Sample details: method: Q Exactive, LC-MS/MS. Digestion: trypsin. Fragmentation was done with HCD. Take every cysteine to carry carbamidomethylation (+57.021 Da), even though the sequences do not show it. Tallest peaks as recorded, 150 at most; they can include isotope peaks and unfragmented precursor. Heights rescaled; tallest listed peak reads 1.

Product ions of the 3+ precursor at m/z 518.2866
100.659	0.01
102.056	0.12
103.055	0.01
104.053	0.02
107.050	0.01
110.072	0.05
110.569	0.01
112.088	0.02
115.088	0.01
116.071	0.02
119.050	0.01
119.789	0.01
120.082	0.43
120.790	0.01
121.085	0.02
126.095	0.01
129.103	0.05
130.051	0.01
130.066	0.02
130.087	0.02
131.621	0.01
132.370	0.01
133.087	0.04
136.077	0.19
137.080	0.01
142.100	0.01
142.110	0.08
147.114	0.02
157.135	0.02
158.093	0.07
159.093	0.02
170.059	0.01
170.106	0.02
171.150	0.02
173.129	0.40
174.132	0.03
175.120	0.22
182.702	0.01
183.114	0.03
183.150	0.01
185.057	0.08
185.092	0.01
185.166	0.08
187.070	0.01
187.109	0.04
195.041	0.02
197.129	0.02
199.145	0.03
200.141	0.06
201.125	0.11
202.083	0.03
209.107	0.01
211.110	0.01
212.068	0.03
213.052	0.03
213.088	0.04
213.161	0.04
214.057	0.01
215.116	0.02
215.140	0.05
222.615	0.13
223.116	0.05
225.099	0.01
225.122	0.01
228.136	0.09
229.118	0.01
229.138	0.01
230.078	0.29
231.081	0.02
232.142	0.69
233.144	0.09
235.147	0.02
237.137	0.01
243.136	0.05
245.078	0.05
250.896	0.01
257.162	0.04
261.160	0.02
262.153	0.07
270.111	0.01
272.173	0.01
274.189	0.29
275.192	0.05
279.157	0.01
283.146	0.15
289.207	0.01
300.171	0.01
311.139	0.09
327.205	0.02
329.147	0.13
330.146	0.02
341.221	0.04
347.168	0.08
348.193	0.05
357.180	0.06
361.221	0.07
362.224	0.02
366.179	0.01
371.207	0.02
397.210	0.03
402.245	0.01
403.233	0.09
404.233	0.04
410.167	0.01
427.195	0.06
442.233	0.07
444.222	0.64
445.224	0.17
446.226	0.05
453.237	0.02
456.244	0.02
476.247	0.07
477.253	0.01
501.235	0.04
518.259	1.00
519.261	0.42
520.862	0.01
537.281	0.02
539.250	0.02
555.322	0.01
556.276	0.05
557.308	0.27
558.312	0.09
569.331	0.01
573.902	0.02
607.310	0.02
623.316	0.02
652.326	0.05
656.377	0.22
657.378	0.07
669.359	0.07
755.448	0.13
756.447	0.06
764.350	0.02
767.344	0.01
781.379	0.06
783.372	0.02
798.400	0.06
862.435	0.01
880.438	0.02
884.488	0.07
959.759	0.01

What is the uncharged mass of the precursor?
The expression (m/z − 1.00728) × 3 evaluates to 1551.838 Da.

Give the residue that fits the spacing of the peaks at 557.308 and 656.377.
Difference 99.069, in line with valine (V) (residue mass 99.068).

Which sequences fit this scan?
DNVLNLEVVLPDGR - firm

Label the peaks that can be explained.
175.120 y1
232.142 y2
347.168 y3
444.222 y4
222.615 y4++
557.308 y5
279.157 y5++
656.377 y6
755.448 y7
884.488 y8
230.078 b2
329.147 b3
442.233 b4
556.276 b5
669.359 b6
798.400 b7
158.093 y1-NH3
215.116 y2-NH3
427.195 y4-NH3
212.068 b2-H2O
213.052 b2-NH3
311.139 b3-H2O
539.250 b5-NH3
781.379 b7-NH3
880.438 b8-NH3
202.083 a2
171.150 VV-CO internal
185.092 PD-CO internal
185.166 VL-CO internal
199.145 VV internal
200.141 LN-CO internal
201.125 EV-CO internal
211.110 EV-H2O internal
213.088 PD internal
213.161 VL internal
215.140 LE-CO internal
225.122 LE-H2O internal
228.136 LN internal
229.118 EV internal
243.136 LE internal
270.111 PDG internal
327.205 NVL internal
341.221 LNL internal
357.180 NLE internal
102.056 Imm-E
112.088 Imm-R-NH3
223.116 y4++ M+1
229.138 LN internal M+1
231.081 b2 M+1
233.144 y2 M+1
445.224 y4 M+1
446.226 y4 M+2
558.312 y5 M+1
657.378 y6 M+1
756.447 y7 M+1

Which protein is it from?
Probable D-lactate dehydrogenase, mitochondrial (LDHD, Q86WU2), residues 185 to 198.

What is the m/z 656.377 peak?
m/z 656.377: y6, the last 6 residues (VLPDGR), charge 1+.

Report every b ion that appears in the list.
b2, b3, b4, b5, b6 and b7.